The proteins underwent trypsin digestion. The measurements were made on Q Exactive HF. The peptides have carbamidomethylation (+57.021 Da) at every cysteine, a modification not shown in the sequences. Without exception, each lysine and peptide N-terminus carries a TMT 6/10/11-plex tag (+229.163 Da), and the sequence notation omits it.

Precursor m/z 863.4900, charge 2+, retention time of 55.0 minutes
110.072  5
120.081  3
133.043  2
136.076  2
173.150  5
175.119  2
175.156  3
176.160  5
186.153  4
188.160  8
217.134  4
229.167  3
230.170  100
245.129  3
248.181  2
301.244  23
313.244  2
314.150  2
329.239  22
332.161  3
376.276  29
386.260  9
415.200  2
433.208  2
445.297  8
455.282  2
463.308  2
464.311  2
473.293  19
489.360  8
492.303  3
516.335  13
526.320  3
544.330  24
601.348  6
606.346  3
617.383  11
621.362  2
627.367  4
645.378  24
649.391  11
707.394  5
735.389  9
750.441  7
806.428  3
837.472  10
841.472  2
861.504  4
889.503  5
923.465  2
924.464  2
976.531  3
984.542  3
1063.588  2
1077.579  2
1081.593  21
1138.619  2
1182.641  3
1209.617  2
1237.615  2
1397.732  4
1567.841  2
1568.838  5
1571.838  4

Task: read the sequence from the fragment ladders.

The precursor at m/z 863.4900, charge 2+, has a neutral mass of 1724.965 Da.

y ions in order from the C-terminus, measured from water plus a proton (19.018):
y1 376.276: +357.258 = K(+229.16)
y2 489.360: +113.084 = L/I
y3 649.391: +160.031 = C(+57.02)
y4 750.441: +101.050 = T
y5 837.472: +87.031 = S
y6 984.542: +147.070 = F
y7 1081.593: +97.051 = P
y8 1182.641: +101.048 = T
y(n) 1397.732: +215.091 = a gap that may be N + T, or Q + S (this step gives no order)
Step from the last y ion to MH+: 328.24 = V with the terminal +229.16

Beginning at a proton (1.007), read the b ions from the N-terminus:
b1 329.239: +328.232 = V with the terminal +229.16
b2 386.260: +57.021 = G
b3 473.293: +87.033 = S
b4 544.330: +71.037 = A
b5 645.378: +101.048 = T
b7 889.503: +244.125 = a gap that may be F + P, or L/I + M (this step gives no order)
b8 976.531: +87.028 = S
b9 1077.579: +101.048 = T
b10 1237.615: +160.036 = C(+57.02)
Whole peptide (MH+, less water) minus the last b ion: 470.35 = a gap that may be K(+229.16) + L/I (this step gives no order)

Result: VGSATPFSTCLK, 1724.954 Da (calculated). Telling L from I takes more than these masses.

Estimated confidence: 99%
Fragment assignments: immonium F 120.081, immonium C(cam) 133.043, int PF-CO 217.134, tag ion 230.170, int PF 245.129, a(1) 301.244, int PFS-H2O 314.150, b(1) 329.239, int PFS 332.161, y(1) 376.276, b(2) 386.260, int TPFS 433.208, a(3) 445.297, b(3)-H2O 455.282, b(3) 473.293, y(2) 489.360, a(4) 516.335, b(4)-H2O 526.320, b(4) 544.330, a(5) 617.383, b(5)-H2O 627.367, b(5) 645.378, y(3) 649.391, y(4) 750.441, y(5) 837.472, a(7) 861.504, b(7) 889.503, b(8) 976.531, y(6) 984.542, y(7)-H2O 1063.588, b(9) 1077.579, y(7) 1081.593, y(8) 1182.641, a(10) 1209.617, b(10) 1237.615, y(11) 1397.732